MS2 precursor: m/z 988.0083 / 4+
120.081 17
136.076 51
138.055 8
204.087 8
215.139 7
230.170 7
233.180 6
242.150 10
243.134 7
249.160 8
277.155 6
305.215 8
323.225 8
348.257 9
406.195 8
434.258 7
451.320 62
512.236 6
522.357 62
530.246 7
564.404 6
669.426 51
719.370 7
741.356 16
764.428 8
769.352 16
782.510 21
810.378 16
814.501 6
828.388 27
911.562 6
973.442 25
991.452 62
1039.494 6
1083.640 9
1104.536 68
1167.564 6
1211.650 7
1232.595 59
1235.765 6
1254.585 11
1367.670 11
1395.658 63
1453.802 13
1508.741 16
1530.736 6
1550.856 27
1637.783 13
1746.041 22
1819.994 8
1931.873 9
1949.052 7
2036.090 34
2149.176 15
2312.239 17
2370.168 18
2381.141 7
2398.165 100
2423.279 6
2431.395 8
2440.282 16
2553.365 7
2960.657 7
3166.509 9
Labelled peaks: 451.320: y(1), 522.357: y(2), 669.426: y(3), 782.510: y(4), 1453.802: y(10), 1550.856: y(11), 1949.052: y(14), 2036.090: y(15), 2149.176: y(16), 2312.239: y(17), 434.258: b(1), 741.356: b(3), 828.388: b(4), 991.452: b(5), 1104.536: b(6), 1232.595: b(7), 1395.658: b(8), 1508.741: b(9), 1637.783: b(10), 2423.279: y(18)-H2O, 810.378: b(4)-H2O, 973.442: b(5)-H2O, 2381.141: b(16)-H2O, 1367.670: a(8), 215.139: int(LE-CO), 242.150: int(LQ), 243.134: int(LE), 249.160: int(YL-CO), 277.155: int(YL), 406.195: int(YLE), 120.081: immonium F, 136.076: immonium Y, 305.215: intact tag
Suggested sequence: [TMTpro]-EFC[Carbamidomethyl]SYLQYLEYLSQNRPPPNAYELFAK[TMTpro] (99%)
PTMs: a TMTpro tag on the N-terminus, carbamidomethylation on C3 and a TMTpro tag on K27
Chemical formula: C171[13C]14H272N38[15N]4O51S
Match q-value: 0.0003
Neutral mass: 3948.004 Da
Residues whose order the peaks leave open: F2-C3, Q14-R16, P18-E23

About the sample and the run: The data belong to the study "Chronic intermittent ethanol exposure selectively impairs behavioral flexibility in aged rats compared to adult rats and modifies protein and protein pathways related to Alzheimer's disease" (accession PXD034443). The material is from Rattus norvegicus. The digest was prepared with trypsin. Source instrument: Q Exactive HF.